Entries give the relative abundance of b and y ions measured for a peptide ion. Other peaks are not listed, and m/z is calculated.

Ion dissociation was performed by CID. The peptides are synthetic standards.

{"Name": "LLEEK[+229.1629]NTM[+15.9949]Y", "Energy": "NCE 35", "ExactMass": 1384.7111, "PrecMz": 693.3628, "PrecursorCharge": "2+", "data": {"227.175": [9, "b(2)"], "329.117": [49, "y(2)"], "356.218": [11, "b(3)"], "430.164": [19, "y(3)"], "485.261": [9, "b(4)"], "515.757": [6, "y(6)^2+"], "529.308": [25, "b(7)^2+"], "544.207": [23, "y(4)"], "580.279": [100, "y(7)^2+"], "602.826": [92, "b(8)^2+"], "636.821": [15, "y(8)^2+"], "842.518": [62, "b(5)"], "901.465": [34, "y(5)"], "956.561": [45, "b(6)"], "1030.508": [40, "y(6)"], "1057.609": [75, "b(7)"], "1159.550": [17, "y(7)"]}}

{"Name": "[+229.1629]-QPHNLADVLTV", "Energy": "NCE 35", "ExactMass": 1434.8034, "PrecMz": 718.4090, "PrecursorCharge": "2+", "data": {"332.218": [1, "y(3)"], "358.229": [3, "b(1)"], "410.237": [6, "b(5)^2+"], "445.756": [8, "b(6)^2+"], "503.269": [49, "b(7)^2+"], "539.798": [15, "y(10)^2+"], "552.804": [92, "b(8)^2+"], "592.340": [4, "b(3)"], "609.346": [100, "b(9)^2+"], "617.350": [1, "y(6)"], "659.869": [59, "b(10)^2+"], "706.383": [2, "b(4)"], "819.467": [5, "b(5)"], "890.505": [6, "b(6)"], "1005.531": [6, "b(7)"], "1078.589": [2, "y(10)"], "1104.600": [7, "b(8)"], "1217.684": [3, "b(9)"]}}

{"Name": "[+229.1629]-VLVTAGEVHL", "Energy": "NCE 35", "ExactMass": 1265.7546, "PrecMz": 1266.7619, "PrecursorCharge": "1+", "data": {"442.323": [6, "b(2)"], "541.391": [12, "b(3)"], "625.330": [2, "y(6)"], "642.439": [12, "b(4)"], "713.476": [14, "b(5)"], "726.378": [5, "y(7)"], "770.497": [11, "b(6)"], "825.446": [3, "y(8)"], "899.540": [75, "b(7)"], "938.531": [8, "y(9)"], "998.608": [100, "b(8)"], "1135.667": [58, "b(9)"]}}

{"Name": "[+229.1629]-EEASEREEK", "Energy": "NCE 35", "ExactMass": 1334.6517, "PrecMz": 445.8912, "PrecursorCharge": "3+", "data": {"147.113": [3, "y(1)"], "276.155": [12, "y(2)"], "281.153": [3, "y(4)^2+"], "345.674": [1, "y(5)^2+"], "359.213": [3, "b(1)"], "389.190": [4, "y(6)^2+"], "405.198": [2, "y(3)"], "424.709": [33, "y(7)^2+"], "466.238": [8, "b(6)^2+"], "488.255": [16, "b(2)"], "489.230": [8, "y(8)^2+"], "530.759": [100, "b(7)^2+"], "559.292": [6, "b(3)"], "561.299": [2, "y(4)"], "595.280": [73, "b(8)^2+"], "646.325": [1, "b(4)"], "690.342": [1, "y(5)"], "775.367": [3, "b(5)"], "777.374": [2, "y(6)"]}}

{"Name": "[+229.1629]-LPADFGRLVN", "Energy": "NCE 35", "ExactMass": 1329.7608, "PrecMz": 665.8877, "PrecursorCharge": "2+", "data": {"343.254": [46, "b(1)"], "493.785": [11, "b(7)^2+"], "494.764": [3, "y(9)^2+"], "501.314": [1, "y(4)"], "511.344": [3, "b(3)"], "558.336": [2, "y(5)"], "599.861": [9, "b(9)^2+"], "626.371": [91, "b(4)"], "705.404": [99, "y(6)"], "773.440": [3, "b(5)"], "820.431": [3, "y(7)"], "830.461": [2, "b(6)"], "891.468": [2, "y(8)"], "988.521": [100, "y(9)"]}}

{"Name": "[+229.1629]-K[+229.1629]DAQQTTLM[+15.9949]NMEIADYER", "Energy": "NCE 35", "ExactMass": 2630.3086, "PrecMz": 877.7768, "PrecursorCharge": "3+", "data": {"351.731": [80, "b(2)^2+"], "451.279": [40, "b(4)^2+"], "467.225": [80, "y(3)"], "515.308": [40, "b(5)^2+"], "565.832": [40, "b(6)^2+"], "582.252": [20, "y(4)"], "616.356": [100, "b(7)^2+"], "653.289": [60, "y(5)"], "672.898": [100, "b(8)^2+"], "702.455": [20, "b(2)"], "746.416": [60, "b(9)^2+"], "766.373": [60, "y(6)"], "773.492": [20, "b(3)"], "801.861": [20, "y(13)^2+"], "803.437": [80, "b(10)^2+"], "865.890": [40, "y(14)^2+"], "895.416": [60, "y(7)"], "901.551": [60, "b(4)"], "933.479": [80, "b(12)^2+"], "990.021": [60, "b(13)^2+"], "1025.539": [40, "b(14)^2+"], "1026.456": [40, "y(8)"], "1029.609": [20, "b(5)"], "1083.053": [100, "b(15)^2+"], "1140.499": [60, "y(9)"], "1287.534": [40, "y(10)"]}}

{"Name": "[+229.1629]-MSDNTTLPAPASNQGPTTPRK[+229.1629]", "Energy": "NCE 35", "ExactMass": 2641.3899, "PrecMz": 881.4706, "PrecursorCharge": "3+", "data": {"361.211": [5, "b(1)"], "365.742": [1, "y(4)^2+"], "376.276": [6, "y(1)"], "448.243": [4, "b(2)"], "464.793": [5, "y(6)^2+"], "493.303": [5, "y(7)^2+"], "557.333": [4, "y(8)^2+"], "563.270": [42, "b(3)"], "614.354": [5, "y(9)^2+"], "629.430": [11, "y(3)"], "657.870": [9, "y(10)^2+"], "677.313": [7, "b(4)"], "693.389": [2, "y(11)^2+"], "730.477": [3, "y(4)"], "741.915": [55, "y(12)^2+"], "777.433": [3, "y(13)^2+"], "778.360": [9, "b(5)"], "825.960": [100, "y(14)^2+"], "831.525": [6, "y(5)"], "928.578": [9, "y(6)"], "933.026": [10, "y(16)^2+"], "983.550": [8, "y(17)^2+"], "985.599": [18, "y(7)"], "992.492": [47, "b(7)"], "1040.571": [34, "y(18)^2+"], "1089.545": [4, "b(8)"], "1098.084": [5, "y(19)^2+"], "1113.658": [6, "y(8)"], "1134.068": [5, "b(20)^2+"], "1141.601": [6, "y(20)^2+"], "1160.582": [21, "b(9)"], "1227.701": [6, "y(9)"], "1257.635": [2, "b(10)"], "1314.733": [5, "y(10)"], "1328.672": [3, "b(11)"], "1385.770": [2, "y(11)"], "1415.704": [1, "b(12)"], "1482.823": [11, "y(12)"], "1529.747": [2, "b(13)"], "1553.860": [2, "y(13)"], "1650.912": [11, "y(14)"]}}

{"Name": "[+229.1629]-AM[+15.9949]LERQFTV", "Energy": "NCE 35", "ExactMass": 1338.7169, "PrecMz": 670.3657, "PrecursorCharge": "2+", "data": {"219.134": [5, "y(2)"], "301.207": [17, "b(1)"], "366.202": [2, "y(3)"], "423.739": [15, "b(5)^2+"], "448.243": [9, "b(2)"], "487.768": [17, "b(6)^2+"], "494.261": [3, "y(4)"], "561.327": [62, "b(3)"], "611.826": [100, "b(8)^2+"], "650.362": [47, "y(5)"], "690.369": [32, "b(4)"], "779.405": [9, "y(6)"], "846.471": [6, "b(5)"], "892.489": [11, "y(7)"], "1039.524": [11, "y(8)"], "1121.598": [11, "b(7)"]}}

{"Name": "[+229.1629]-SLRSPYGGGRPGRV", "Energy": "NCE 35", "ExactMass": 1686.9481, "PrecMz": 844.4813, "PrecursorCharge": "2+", "data": {"428.262": [1, "y(4)"], "586.387": [2, "b(3)"], "630.854": [2, "b(10)^2+"], "698.406": [1, "y(7)"], "707.891": [5, "b(12)^2+"], "755.427": [5, "y(8)"], "785.942": [100, "b(13)^2+"], "1102.575": [2, "y(11)"], "1414.775": [1, "b(12)"]}}

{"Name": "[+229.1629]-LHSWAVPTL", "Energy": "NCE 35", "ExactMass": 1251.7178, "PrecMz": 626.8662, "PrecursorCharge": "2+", "data": {"233.150": [3, "y(2)"], "330.202": [53, "y(3)"], "377.216": [1, "b(4)^2+"], "412.734": [9, "b(5)^2+"], "429.271": [3, "y(4)"], "462.269": [15, "b(6)^2+"], "480.313": [1, "b(2)"], "510.795": [3, "b(7)^2+"], "561.319": [21, "b(8)^2+"], "567.345": [1, "b(3)"], "753.424": [2, "b(4)"], "824.462": [7, "b(5)"], "923.530": [100, "b(6)"]}}

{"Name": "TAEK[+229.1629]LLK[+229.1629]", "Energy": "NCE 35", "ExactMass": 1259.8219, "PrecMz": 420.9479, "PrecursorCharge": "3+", "data": {"173.092": [8, "b(2)"], "245.184": [1, "y(2)^2+"], "301.726": [3, "y(3)^2+"], "302.135": [4, "b(3)"], "330.200": [28, "b(4)^2+"], "376.276": [100, "y(1)"], "386.742": [50, "b(5)^2+"], "443.284": [63, "b(6)^2+"], "480.355": [21, "y(4)^2+"], "489.360": [72, "y(2)"], "544.876": [37, "y(5)^2+"], "602.444": [14, "y(3)"], "659.393": [5, "b(4)"], "772.477": [1, "b(5)"]}}